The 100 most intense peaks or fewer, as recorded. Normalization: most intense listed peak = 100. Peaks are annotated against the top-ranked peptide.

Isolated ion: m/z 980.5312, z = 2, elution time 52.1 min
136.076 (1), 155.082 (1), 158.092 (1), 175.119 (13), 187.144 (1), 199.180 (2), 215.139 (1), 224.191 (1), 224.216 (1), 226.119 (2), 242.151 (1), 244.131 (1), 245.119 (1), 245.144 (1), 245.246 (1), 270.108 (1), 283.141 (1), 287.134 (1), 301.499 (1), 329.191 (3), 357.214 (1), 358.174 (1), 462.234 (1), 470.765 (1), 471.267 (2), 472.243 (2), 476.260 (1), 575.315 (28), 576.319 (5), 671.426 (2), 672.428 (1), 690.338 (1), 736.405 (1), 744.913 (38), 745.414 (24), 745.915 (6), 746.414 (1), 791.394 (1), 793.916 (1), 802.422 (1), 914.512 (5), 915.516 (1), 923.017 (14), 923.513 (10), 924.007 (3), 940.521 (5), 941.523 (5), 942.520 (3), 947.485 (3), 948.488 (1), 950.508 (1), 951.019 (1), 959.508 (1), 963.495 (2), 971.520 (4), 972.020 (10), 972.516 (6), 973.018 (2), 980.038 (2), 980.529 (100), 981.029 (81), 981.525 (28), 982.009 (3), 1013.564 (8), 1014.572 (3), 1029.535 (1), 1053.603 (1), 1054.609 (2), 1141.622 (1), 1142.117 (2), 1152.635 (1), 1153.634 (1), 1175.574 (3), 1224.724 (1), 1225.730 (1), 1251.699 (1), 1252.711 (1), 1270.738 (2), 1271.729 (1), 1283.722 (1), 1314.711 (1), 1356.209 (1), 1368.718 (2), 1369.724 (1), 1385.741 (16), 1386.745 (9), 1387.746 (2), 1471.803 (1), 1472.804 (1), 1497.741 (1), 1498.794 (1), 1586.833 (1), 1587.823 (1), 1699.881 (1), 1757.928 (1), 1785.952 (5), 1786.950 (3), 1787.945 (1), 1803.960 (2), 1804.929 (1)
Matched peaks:
y1 175.119
y4 462.234
y5 575.315
y6 690.338
y9 1013.564
y13^2 744.913
y14^2 802.422
y16^2 923.017
b2 244.131
b3 357.214
b4 472.243
b7 791.394
b8 947.485
b12 1385.741
b16 1785.952
y1-17 158.092
y2-17 287.134
y3-17 358.174
y10-17 1152.635
y11-17 1251.699
y13-17 1471.803
y13-17^2 736.405
y14-17 1586.833
y14-17^2 793.916
y15-17 1699.881
y16-17^2 914.512
b2-18 226.119
b12-17 1368.718
precursor-18^2 971.520
precursor-17^2 972.020
precursor^2 980.529
GYVR internal 476.260
imm Y 136.076
y5 13C 576.319
y13^2 13C 745.414
y13^2 13C2 745.915
y13^2 13C3 746.414
y16^2 13C 923.513
y16^2 13C2 924.007
b8 13C 948.488
precursor-17^2 13C 972.516
precursor-17^2 13C2 973.018
precursor^2 13C 981.029
precursor^2 13C2 981.525
y9 13C 1014.572
y10-17 13C 1153.634
y11-17 13C 1252.711
b12-17 13C 1369.724
b12 13C 1386.745
b12 13C2 1387.746
y13-17 13C 1472.804
y14-17 13C 1587.823
b16 13C 1786.950
b16 13C2 1787.945
Putative peptide: DKLDGYVRPLLDISAER
Estimated confidence: 99%
Close rivals: none
Elemental formula: C86H142N24O28
Calculated mass: 1959.0425 Da
Mass error: +2.7 ppm
Intensity explained: 87%
Backbone bonds with an ion: 10 of 16
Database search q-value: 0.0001
Protein: Fructose-bisphosphate aldolase (fbaA, A0ABY6I8X1)
Taxon: Streptomyces peucetius
Precursor neutral mass: 1959.048 Da
Order not shown by the fragments: G5-V7, P9-L11, S14-E16

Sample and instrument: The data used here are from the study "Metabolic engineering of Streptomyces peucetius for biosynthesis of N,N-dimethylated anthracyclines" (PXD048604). Origin (species): Streptomyces peucetius subsp. caesius. Proteins were cut into peptides with trypsin. The peptide ions were fragmented by HCD; the mass spectrometer was Q Exactive HF.